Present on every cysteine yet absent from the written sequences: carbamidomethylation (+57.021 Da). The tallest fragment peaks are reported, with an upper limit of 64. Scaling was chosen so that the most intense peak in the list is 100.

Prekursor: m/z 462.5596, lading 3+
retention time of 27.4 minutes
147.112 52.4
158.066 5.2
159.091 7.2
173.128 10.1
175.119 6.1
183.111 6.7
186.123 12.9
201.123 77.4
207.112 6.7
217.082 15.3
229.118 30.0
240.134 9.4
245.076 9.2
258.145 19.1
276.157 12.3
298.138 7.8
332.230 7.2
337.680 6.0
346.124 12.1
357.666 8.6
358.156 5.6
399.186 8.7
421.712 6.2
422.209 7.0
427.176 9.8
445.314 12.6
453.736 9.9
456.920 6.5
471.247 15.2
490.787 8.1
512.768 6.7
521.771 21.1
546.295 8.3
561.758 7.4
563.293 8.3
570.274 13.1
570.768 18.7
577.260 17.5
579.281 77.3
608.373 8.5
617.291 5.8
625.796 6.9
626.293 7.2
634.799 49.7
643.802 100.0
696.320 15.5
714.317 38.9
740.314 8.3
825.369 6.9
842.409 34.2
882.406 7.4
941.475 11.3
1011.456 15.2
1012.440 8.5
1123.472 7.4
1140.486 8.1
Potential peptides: {"VEDTVKHDWEK": "99%"}
Mods: none
Molecular formula: C61H92N16O21
Explained intensity: 73%
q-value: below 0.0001
Order taken from the database: D8-W9
Fragment annotation:
| m/z | ion |
|---|---|
| 147.112 | y1 |
| 159.091 | imm. W |
| 201.123 | a2 |
| 217.082 | internal DT |
| 229.118 | b2 |
| 245.076 | internal ED |
| 258.145 | y2-H2O |
| 276.157 | y2 |
| 346.124 | internal EDT |
| 357.666 | y5++ |
| 421.712 | y6++ |
| 427.176 | b4-H2O |
| 471.247 | y7++ |
| 512.768 | y8-H2O++ |
| 521.771 | y8++ |
| 570.274 | y9-H2O++ |
| 570.768 | y9-NH3++ |
| 577.260 | y4 |
| 579.281 | y9++ |
| 634.799 | y10-H2O++ |
| 643.802 | y10++ |
| 696.320 | y5-H2O |
| 714.317 | y5 |
| 842.409 | y6 |
| 941.475 | y7 |

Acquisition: The sample was sourced from Cricetulus griseus. Sample details: strain: CHO-K1 (monoclonal antibody producing); material: cells; medium: SFM-II; treatment: 37 °C (no shift). Digestion: trypsin. Instrument: Orbitrap Eclipse; fragmentation: HCD.